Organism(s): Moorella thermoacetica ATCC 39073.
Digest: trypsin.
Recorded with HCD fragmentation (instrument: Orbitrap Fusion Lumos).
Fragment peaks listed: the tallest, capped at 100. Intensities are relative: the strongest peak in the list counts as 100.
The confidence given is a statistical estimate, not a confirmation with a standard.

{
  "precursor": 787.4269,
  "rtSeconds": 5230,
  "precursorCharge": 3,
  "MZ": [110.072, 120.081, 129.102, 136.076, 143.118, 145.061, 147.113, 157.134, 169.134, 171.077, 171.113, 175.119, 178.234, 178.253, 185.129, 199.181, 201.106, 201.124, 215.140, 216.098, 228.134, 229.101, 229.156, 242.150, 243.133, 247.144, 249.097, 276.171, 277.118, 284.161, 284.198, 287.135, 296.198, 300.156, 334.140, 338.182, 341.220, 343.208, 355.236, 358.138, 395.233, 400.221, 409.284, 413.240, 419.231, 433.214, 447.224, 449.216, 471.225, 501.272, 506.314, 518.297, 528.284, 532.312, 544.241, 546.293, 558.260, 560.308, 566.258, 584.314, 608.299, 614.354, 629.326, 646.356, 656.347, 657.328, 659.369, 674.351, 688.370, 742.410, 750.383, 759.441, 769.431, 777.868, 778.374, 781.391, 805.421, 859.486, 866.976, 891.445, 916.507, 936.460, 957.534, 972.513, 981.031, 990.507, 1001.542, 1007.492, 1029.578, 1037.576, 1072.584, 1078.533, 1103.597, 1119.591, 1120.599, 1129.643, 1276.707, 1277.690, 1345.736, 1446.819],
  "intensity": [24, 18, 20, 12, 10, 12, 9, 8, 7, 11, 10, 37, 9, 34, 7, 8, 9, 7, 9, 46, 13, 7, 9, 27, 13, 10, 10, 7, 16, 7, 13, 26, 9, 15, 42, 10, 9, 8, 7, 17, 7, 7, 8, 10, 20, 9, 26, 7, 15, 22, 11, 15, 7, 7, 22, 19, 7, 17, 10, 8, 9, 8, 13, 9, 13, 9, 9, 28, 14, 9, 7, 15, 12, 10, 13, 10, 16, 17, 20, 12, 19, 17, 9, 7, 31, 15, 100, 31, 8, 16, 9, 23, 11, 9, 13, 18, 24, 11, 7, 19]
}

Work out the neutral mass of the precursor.
2359.259 Da, i.e. (m/z − 1.00728) × 3.

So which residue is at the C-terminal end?
R = arginine.

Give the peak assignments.
m/z 175.119: y1
m/z 343.208: y3
m/z 805.421: y7
m/z 1001.542: y9
m/z 501.272: y9++
m/z 1129.643: y10
m/z 1276.707: y11
m/z 1446.819: y13
m/z 866.976: y16++
m/z 916.507: y17++
m/z 981.031: y18++
m/z 1037.576: y19++
m/z 145.061: b2
m/z 216.098: b3
m/z 287.135: b4
m/z 400.221: b5
m/z 972.513: y18-NH3++
m/z 769.431: b16-H2O++
m/z 242.150: int AGL
m/z 300.156: int GEI
m/z 413.240: int ALEV
m/z 120.081: imm. F
m/z 136.076: imm. Y

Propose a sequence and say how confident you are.
1. SGAALEVNTAGLFKPVGEIYPAR | 99%

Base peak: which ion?
What appears at m/z 1001.542 is y9, namely the last 9 residues (PVGEIYPAR), charge 1+.

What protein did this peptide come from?
Histidinol-phosphatase (Moth_0817, Q2RKA5), residues 171 to 193; number of other genes with the same peptide: 1.